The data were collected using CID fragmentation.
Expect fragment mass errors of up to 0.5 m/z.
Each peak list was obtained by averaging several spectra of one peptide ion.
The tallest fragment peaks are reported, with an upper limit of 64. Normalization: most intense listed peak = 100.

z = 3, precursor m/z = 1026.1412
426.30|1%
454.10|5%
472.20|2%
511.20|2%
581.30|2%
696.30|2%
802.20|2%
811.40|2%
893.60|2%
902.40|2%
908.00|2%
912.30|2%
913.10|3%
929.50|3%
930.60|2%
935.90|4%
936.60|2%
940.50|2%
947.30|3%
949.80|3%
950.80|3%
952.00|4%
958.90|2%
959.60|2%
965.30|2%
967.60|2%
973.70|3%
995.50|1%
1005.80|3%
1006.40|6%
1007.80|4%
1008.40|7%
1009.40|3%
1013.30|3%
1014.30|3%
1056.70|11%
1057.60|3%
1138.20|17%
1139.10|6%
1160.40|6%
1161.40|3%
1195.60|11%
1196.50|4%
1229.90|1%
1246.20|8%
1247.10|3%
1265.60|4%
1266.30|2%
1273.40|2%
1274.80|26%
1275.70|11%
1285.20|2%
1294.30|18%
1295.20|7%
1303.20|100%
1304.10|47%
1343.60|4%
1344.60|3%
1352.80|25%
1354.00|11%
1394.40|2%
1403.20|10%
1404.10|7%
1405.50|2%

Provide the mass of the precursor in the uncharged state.
Taking the proton mass 1.00728 off the m/z and then multiplying by 3 gives 3075.402 Da.

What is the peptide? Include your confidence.
TGLTVGGTDYPISSGHEMIFTTDDAYAEK - 0.99

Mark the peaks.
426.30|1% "unassigned"
454.10|5% "unassigned"
472.20|2% "b5"
511.20|2% "b6-H2O"
581.30|2% "unassigned"
696.30|2% "unassigned"
802.20|2% "b9"
811.40|2% "unassigned"
893.60|2% "unassigned"
902.40|2% "unassigned"
908.00|2% "unassigned"
912.30|2% "y8"
913.10|3% "unassigned"
929.50|3% "unassigned"
930.60|2% "unassigned"
935.90|4% "unassigned"
936.60|2% "unassigned"
940.50|2% "unassigned"
947.30|3% "unassigned"
949.80|3% "unassigned"
950.80|3% "unassigned"
952.00|4% "unassigned"
958.90|2% "b19++"
959.60|2% "unassigned"
965.30|2% "unassigned"
967.60|2% "unassigned"
973.70|3% "unassigned"
995.50|1% "unassigned"
1005.80|3% "unassigned"
1006.40|6% "unassigned"
1007.80|4% "unassigned"
1008.40|7% "unassigned"
1009.40|3% "unassigned"
1013.30|3% "y9"
1014.30|3% "unassigned"
1056.70|11% "y19++"
1057.60|3% "unassigned"
1138.20|17% "y20++"
1139.10|6% "unassigned"
1160.40|6% "y10"
1161.40|3% "y10 isotope"
1195.60|11% "y21++"
1196.50|4% "unassigned"
1229.90|1% "unassigned"
1246.20|8% "y22++"
1247.10|3% "unassigned"
1265.60|4% "unassigned"
1266.30|2% "unassigned"
1273.40|2% "unassigned"
1274.80|26% "y23++"
1275.70|11% "unassigned"
1285.20|2% "unassigned"
1294.30|18% "y24-H2O++"
1295.20|7% "unassigned"
1303.20|100% "y24++"
1304.10|47% "unassigned"
1343.60|4% "unassigned"
1344.60|3% "unassigned"
1352.80|25% "y25++"
1354.00|11% "unassigned"
1394.40|2% "unassigned"
1403.20|10% "y26++"
1404.10|7% "unassigned"
1405.50|2% "unassigned"

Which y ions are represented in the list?
y8, y9, y10, y19, y20, y21, y22, y23, y24, y25 and y26.

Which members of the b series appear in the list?
b5, b9 and b19.

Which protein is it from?
Pyruvate kinase (pyk1, Q10208), residues 99 to 127.

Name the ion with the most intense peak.
The ion at m/z 1303.20 is y24++, corresponding to the last 24 residues (GGTDYPISSGHEMIFTTDDAYAEK), charge 2+.